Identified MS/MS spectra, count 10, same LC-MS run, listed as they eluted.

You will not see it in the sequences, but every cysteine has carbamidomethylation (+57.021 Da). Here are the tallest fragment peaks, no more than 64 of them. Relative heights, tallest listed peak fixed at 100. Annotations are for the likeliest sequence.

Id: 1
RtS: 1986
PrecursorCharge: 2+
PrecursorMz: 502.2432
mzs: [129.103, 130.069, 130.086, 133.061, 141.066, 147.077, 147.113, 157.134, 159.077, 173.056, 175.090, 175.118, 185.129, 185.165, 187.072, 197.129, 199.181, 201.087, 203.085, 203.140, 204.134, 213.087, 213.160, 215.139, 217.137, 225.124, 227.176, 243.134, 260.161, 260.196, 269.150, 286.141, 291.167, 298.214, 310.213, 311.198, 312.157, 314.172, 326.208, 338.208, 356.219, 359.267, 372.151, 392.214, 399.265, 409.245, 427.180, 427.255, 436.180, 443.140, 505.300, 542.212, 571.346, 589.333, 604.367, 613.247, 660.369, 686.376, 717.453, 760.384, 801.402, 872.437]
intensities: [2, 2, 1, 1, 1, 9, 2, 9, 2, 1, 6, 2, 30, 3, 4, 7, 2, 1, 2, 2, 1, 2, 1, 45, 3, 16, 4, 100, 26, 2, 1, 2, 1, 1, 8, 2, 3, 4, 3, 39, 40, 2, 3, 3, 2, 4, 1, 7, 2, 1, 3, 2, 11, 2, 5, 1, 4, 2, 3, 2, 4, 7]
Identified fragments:
129.103	y1-H2O
130.086	y1-NH3
147.113	y1
175.090	a2
203.085	b2
260.196	y2
359.267	y3
571.346	y5
686.376	y6
801.402	y7
872.437	y8
Putative peptide: MADDPDVLK
Assignment confidence: fairly high
Modified residues: none; Theoretical neutral mass: 1002.4692 Da; Precursor error: +2.6 ppm

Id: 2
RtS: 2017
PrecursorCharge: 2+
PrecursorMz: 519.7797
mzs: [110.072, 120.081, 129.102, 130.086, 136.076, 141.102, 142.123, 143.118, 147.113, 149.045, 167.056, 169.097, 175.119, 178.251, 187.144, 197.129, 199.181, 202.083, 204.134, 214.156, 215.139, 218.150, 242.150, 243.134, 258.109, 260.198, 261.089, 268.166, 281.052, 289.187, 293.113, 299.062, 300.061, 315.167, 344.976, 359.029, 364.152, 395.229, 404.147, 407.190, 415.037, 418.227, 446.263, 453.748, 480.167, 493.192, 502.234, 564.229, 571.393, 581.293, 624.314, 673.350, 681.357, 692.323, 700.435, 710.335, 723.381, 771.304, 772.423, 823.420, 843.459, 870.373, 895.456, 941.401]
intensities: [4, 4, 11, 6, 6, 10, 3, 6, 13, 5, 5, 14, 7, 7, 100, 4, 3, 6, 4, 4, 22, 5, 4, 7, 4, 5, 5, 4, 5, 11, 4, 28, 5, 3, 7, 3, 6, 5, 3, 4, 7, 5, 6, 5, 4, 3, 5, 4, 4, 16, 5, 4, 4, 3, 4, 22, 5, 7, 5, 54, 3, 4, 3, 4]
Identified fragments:
129.102	y1-H2O
130.086	y1-NH3
136.076	immonium Y
147.113	y1
187.144	a2
197.129	b2-H2O
215.139	b2
218.150	y2
243.134	internal-IE
289.187	y3
293.113	internal-EY
364.152	internal-YEA
418.227	y4
493.192	internal-EYEA
581.293	y5
692.323	y6-H2O
710.335	y6
823.420	y7
Putative peptide: TIIEYEAAK via the M+1 peak
Assignment confidence: high
Modified residues: none; Theoretical neutral mass: 1036.5441 Da

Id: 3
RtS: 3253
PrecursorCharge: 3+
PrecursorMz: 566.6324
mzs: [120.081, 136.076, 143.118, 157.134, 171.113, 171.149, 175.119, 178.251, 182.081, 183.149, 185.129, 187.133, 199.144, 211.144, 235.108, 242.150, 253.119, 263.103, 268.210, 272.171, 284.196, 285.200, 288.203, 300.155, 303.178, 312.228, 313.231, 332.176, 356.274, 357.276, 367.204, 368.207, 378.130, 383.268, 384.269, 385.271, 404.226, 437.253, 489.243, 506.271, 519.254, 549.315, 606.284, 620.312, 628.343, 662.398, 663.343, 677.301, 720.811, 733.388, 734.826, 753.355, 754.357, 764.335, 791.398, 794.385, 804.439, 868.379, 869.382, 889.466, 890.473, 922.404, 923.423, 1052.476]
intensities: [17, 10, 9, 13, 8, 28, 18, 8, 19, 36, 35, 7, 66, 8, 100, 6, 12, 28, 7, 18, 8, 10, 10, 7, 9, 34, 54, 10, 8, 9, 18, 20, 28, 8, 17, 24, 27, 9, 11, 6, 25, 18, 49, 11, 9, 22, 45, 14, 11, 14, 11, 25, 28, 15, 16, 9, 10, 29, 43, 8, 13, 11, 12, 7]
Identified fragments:
175.119	y1
303.178	y3
489.243	y5
549.315	b6
662.398	b7
677.301	y7
764.335	y8
922.404	y10
Putative peptide: IHGGAIIISASGMADAGR via the M+1 peak
Assignment confidence: fairly high
Modified residues: none; Theoretical neutral mass: 1695.8726 Da

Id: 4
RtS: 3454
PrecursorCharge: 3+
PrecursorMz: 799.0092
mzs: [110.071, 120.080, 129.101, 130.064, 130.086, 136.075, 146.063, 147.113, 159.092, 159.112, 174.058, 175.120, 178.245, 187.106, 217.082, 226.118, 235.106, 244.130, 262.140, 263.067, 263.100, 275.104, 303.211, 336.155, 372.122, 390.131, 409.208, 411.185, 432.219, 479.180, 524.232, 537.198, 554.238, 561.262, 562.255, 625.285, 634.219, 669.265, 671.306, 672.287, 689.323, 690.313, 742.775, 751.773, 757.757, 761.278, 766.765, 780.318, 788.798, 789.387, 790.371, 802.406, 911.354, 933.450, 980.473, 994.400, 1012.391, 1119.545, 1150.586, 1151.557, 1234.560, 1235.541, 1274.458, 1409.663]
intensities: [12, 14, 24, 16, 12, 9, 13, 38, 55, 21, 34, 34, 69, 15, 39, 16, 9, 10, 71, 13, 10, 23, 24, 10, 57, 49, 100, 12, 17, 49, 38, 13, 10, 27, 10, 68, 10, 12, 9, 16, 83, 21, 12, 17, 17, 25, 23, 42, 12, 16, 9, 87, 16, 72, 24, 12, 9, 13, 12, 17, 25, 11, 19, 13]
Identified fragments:
110.071	immonium H
159.092	immonium W
175.120	y1
336.155	y5-H2O^2
432.219	y3
554.238	b5
561.262	y4
669.265	b6
671.306	y5-H2O
672.287	y5-NH3
689.323	y5
802.406	y6
911.354	b9
933.450	y7
994.400	b10-H2O
1119.545	y8
1234.560	y9
1274.458	b12
Putative peptide: MGEVHDGNATM(+15.99)DWMIQEQER via the M+2 peak
Assignment confidence: high
Modified residues: oxidation on M11; Theoretical neutral mass: 2391.9882 Da

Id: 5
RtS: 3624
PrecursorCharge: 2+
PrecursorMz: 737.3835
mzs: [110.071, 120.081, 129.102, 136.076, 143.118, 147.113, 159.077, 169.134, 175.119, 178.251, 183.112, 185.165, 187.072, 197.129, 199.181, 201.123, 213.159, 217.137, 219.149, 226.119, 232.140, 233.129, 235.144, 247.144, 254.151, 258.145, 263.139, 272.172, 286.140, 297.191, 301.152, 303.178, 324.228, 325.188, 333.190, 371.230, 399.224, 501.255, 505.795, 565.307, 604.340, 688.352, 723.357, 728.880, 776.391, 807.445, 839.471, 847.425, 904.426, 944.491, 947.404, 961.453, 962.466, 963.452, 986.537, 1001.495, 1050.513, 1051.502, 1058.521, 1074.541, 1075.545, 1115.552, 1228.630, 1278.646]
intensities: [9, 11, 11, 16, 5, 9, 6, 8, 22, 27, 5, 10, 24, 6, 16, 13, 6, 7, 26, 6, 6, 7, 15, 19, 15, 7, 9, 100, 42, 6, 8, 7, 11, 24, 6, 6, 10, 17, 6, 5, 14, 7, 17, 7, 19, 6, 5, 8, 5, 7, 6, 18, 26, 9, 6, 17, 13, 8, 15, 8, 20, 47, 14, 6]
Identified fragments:
159.077	a2
175.119	y1
187.072	b2
258.145	a3
272.172	y2
286.140	b3
371.230	a4
399.224	b4
961.453	y9
1074.541	y10
1075.545	y10 13C
Putative peptide: GEVIIDGTSLTDPR via the M+1 peak
Assignment confidence: high
Modified residues: none; Theoretical neutral mass: 1471.7518 Da

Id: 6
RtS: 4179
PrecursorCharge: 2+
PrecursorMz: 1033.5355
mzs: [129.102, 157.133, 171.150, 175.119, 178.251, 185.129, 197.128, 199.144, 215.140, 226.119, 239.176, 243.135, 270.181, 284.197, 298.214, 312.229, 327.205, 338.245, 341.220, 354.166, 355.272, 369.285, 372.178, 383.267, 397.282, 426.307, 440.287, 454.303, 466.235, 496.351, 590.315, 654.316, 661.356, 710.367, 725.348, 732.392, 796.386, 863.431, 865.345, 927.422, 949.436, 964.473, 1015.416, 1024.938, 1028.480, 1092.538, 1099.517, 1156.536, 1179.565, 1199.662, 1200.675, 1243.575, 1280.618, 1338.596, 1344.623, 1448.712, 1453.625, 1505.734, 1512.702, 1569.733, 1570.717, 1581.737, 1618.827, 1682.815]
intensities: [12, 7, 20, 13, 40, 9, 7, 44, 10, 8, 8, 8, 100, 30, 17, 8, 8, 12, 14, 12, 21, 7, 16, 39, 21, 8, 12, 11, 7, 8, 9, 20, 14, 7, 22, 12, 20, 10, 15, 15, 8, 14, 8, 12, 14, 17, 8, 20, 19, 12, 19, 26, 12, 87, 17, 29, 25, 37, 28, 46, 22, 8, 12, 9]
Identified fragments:
129.102	y1-H2O
171.150	a2
199.144	b2
226.119	internal-GPA
270.181	b3
284.197	internal-VAL
298.214	internal-ALL
355.272	a4
383.267	b4
397.282	internal-VALL
466.235	y4
496.351	b5
590.315	y6-CH4SO
654.316	y6
661.356	y7-CH4SO
725.348	y7
732.392	y8-CH4SO
796.386	y8
863.431	y9-CH4SO
927.422	y9
1028.480	y10
1092.538	y12-CH4SO
1099.517	y11
1156.536	y12
1179.565	y13-CH4SO
1243.575	y13
1280.618	y14-CH4SO
1344.623	y14
1448.712	y16-CH4SO
1505.734	y17-CH4SO
1512.702	y16
1569.733	y17
1618.827	y18-CH4SO
1682.815	y18
Putative peptide: VVALLGPATSGATMAASTM(+15.99)ATK via the M+1 peak
Assignment confidence: high
Modified residues: oxidation on M19; Theoretical neutral mass: 2064.0595 Da

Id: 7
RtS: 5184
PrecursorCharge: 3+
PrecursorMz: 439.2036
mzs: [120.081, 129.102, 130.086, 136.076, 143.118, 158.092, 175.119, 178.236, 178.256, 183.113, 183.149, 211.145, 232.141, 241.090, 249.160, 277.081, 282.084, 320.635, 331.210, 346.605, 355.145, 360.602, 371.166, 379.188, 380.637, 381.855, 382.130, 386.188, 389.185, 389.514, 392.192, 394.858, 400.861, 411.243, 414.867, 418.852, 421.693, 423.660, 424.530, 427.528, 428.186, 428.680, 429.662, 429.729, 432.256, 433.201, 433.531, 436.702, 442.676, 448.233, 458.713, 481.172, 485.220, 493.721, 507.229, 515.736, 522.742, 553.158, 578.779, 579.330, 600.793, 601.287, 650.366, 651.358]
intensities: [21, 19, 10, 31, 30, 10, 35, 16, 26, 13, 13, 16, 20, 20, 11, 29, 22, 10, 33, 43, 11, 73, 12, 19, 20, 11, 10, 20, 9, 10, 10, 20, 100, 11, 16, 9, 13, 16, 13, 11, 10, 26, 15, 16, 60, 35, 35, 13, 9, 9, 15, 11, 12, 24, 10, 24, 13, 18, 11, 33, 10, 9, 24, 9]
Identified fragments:
120.081	immonium F
158.092	y1-NH3
175.119	y1
232.141	y2
331.210	y3
381.855	y10^3
400.861	y11^3
432.256	y4
433.201	parent-H2O^3
433.531	parent-NH3^3
458.713	y8^2
507.229	y9-NH3^2
515.736	y9^2
553.158	b5
579.330	y5
600.793	y11^2
650.366	y6
Putative peptide: DGINDIAFTVGR with a calcium ion in place of two protons (+37.947 Da) (unlocalised)
Assignment confidence: fairly high

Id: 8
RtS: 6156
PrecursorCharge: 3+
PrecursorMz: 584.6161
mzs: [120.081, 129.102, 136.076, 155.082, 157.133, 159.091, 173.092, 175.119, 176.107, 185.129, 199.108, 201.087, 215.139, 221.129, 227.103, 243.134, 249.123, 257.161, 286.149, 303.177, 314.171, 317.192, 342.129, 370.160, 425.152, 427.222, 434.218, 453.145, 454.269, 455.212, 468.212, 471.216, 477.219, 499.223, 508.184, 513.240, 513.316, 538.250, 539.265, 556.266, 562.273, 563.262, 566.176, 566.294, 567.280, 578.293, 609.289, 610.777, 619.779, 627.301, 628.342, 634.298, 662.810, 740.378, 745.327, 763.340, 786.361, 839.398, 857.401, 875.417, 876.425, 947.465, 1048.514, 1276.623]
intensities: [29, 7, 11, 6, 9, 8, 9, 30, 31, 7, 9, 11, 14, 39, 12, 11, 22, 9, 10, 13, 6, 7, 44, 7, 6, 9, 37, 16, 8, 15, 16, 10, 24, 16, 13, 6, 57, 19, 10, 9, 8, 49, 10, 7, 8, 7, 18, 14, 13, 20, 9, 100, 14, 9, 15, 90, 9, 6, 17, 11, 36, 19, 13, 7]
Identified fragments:
120.081	immonium F
155.082	internal-TA-H2O
157.133	internal-AL-CO
173.092	internal-TA
175.119	y1
185.129	internal-AL
199.108	internal-TP
201.087	internal-EA
215.139	internal-LT
221.129	a2
227.103	internal-PE
243.134	internal-LE
249.123	b2
286.149	y2-NH3
303.177	y2
314.171	internal-ALE
342.129	internal-PED
434.218	y3
455.212	internal-PEDL
556.266	internal-PEDLT
563.262	y4
627.301	internal-PEDLTA
634.298	y5
745.327	y6-H2O
763.340	y6
786.361	b7-H2O
857.401	b8-H2O
875.417	b8
876.425	y7
947.465	y8
1048.514	y9
1276.623	y11
Putative peptide: FTPEDLTALEAEMQR via the M+1 peak
Assignment confidence: high
Modified residues: none; Theoretical neutral mass: 1749.8244 Da

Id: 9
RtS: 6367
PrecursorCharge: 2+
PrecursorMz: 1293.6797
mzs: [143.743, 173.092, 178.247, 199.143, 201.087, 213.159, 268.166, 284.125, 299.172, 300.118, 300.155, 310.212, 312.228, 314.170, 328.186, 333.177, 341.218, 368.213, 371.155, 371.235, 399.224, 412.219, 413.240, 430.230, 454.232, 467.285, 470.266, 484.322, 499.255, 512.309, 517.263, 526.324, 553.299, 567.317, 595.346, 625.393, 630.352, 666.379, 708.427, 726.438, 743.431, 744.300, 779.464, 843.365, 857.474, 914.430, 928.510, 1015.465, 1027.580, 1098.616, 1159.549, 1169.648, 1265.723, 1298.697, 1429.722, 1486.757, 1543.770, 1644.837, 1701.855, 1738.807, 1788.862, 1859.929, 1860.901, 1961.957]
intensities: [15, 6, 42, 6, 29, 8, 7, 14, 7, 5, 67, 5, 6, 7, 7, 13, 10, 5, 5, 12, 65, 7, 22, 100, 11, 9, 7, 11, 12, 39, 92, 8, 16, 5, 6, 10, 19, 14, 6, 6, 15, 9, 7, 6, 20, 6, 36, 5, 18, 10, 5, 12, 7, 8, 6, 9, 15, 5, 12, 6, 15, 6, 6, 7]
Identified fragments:
173.092	a2
199.143	internal-VV
201.087	b2
213.159	internal-VI
284.125	internal-PGE
299.172	internal-ANL
300.155	b3
312.228	internal-VVI
328.186	internal-EVV
333.177	y3
341.218	internal-NLI
371.155	internal-SPGE
399.224	b4
412.219	y4-H2O
430.230	y4
499.255	y5-H2O
512.309	b5
517.263	y5
625.393	b6
630.352	y6
708.427	b7-H2O
726.438	b7
743.431	y7
779.464	b8-H2O
857.474	y8
928.510	y9
1027.580	y10
1098.616	y11
1169.648	y12
1298.697	y13
1486.757	y15
1543.770	y16
1644.837	y17
1701.855	y18
1859.929	y20
Putative peptide: AEVVILTASGTGGMEAAVANLISPGEK via the M+1 peak
Assignment confidence: high
Modified residues: none; Theoretical neutral mass: 2584.3418 Da

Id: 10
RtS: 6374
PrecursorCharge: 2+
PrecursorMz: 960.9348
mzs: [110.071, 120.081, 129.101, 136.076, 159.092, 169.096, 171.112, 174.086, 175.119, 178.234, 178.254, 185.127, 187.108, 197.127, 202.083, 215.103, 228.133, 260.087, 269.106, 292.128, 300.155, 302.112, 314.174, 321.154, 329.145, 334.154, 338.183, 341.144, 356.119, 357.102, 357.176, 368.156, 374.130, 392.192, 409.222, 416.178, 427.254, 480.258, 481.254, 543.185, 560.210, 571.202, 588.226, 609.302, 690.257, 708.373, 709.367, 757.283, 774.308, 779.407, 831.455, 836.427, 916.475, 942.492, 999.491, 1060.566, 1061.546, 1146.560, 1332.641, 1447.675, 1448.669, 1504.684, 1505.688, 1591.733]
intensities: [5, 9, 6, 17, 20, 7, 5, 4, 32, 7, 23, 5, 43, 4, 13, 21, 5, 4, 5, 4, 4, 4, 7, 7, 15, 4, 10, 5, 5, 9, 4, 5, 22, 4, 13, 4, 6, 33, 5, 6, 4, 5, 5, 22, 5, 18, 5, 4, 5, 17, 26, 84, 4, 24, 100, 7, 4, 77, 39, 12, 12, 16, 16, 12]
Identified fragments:
120.081	immonium F
136.076	immonium Y
159.092	immonium W
171.112	internal-AV
174.086	internal-NS-CO
175.119	y1
187.108	a2
202.083	internal-NS
215.103	b2
228.133	internal-GAV
260.087	internal-SGD
292.128	internal-YGA
300.155	internal-AVE
302.112	internal-DW
321.154	y2-NH3
329.145	b3
334.154	internal-WF
338.183	y2
357.176	internal-GAVE
374.130	internal-NSGD
392.192	y3-NH3
409.222	y3
416.178	b4
480.258	y4
571.202	b6-NH3
588.226	b6
609.302	y5
708.373	y6
757.283	b7-NH3
774.308	b7
779.407	y7
836.427	y8
999.491	y9
1146.560	y10
1332.641	y11
1447.675	y12
1448.669	y12 13C
1504.684	y13
1505.688	y13 13C
1591.733	y14
Putative peptide: DVNSGDWFYGAVEAAYR via the M+1 peak
Assignment confidence: high
Modified residues: none; Theoretical neutral mass: 1918.8486 Da

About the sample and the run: The sample was obtained from Moorella thermoacetica ATCC 39073. Recorded for this sample: strain: ATCC 39073. Digest: trypsin. Acquired on Orbitrap Fusion Lumos with HCD.